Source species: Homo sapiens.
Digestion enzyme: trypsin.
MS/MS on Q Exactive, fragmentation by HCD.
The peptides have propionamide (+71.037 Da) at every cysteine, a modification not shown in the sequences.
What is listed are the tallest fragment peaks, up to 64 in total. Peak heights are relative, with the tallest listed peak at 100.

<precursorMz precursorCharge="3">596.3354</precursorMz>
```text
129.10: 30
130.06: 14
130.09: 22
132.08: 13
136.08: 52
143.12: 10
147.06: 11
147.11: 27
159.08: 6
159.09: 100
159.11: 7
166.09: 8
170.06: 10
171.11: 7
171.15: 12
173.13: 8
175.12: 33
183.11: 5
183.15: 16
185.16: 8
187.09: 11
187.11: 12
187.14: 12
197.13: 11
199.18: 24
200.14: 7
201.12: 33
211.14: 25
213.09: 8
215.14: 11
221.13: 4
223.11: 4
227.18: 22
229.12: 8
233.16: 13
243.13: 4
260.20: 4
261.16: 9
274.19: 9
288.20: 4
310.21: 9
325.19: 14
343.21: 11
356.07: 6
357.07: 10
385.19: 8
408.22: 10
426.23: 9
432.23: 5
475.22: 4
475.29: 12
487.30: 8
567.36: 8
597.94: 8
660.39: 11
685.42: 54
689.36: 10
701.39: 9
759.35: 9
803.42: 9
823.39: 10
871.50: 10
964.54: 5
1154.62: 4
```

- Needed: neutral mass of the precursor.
  Applying (m/z − 1.00728) × 3 yields 1785.984 Da.

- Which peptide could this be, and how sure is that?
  {"FICPLTGLWPINTLK": "high"}

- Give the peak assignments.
  129.10 y1-H2O | 130.09 y1-NH3 | 147.11 y1 | 159.09 imm W | 233.16 a2 | 260.20 y2 | 261.16 b2 | 325.19 PIN internal | 343.21 y6++ | 385.19 ICP internal | 426.23 PINT internal | 475.29 y4 | 685.42 y6 | 803.42 b7 | 871.50 y7